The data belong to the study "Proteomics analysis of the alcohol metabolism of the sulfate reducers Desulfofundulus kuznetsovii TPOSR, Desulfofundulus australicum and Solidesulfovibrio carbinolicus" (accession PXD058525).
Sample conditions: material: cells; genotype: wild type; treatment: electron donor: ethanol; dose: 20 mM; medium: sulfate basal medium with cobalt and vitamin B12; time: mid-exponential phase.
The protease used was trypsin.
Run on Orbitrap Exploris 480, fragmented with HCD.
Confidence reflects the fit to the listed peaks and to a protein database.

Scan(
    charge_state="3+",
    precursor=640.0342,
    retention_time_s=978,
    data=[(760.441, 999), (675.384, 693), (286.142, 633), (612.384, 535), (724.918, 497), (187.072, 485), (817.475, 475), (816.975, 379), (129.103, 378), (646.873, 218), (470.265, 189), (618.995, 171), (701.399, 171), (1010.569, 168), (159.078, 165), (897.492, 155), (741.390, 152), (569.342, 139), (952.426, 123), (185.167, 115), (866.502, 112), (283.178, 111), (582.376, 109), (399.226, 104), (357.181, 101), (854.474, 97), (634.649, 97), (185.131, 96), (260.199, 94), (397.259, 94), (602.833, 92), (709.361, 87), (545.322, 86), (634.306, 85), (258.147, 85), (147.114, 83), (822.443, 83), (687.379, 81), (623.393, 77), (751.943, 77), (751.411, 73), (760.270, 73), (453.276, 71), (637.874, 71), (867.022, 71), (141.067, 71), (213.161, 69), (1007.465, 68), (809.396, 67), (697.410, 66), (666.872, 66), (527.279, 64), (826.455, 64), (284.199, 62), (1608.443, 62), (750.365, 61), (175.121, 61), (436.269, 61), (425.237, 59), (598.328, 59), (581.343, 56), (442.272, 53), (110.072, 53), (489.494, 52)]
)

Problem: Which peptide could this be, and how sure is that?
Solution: GEVIAVGPGKLAEDGKHLK
Reliability: 0.99
Next best: none

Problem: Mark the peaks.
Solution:
- 110.072: immonium H
- 129.103: y1-H2O
- 147.114: y1
- 159.078: a2
- 185.131: int(IA)
- 185.167: int(VI-CO)
- 187.072: b2
- 213.161: int(VI)
- 258.147: a3
- 260.199: y2
- 283.178: y5-NH3 2+
- 284.199: int(VIA)
- 286.142: b3
- 397.259: y3
- 399.226: b4
- 436.269: int(GKHL)
- 442.272: a5
- 470.265: b5
- 582.376: y5
- 602.833: b13-NH3 2+
- 637.874: y12-H2O 2+
- 646.873: y12 2+
- 666.872: y13-NH3 2+
- 675.384: y13 2+
- 697.410: y6
- 724.918: y14 2+
- 760.441: y15 2+
- 816.975: y16 2+
- 817.475: y16 2+ M+1
- 826.455: y7
- 897.492: y8
- 1010.569: y9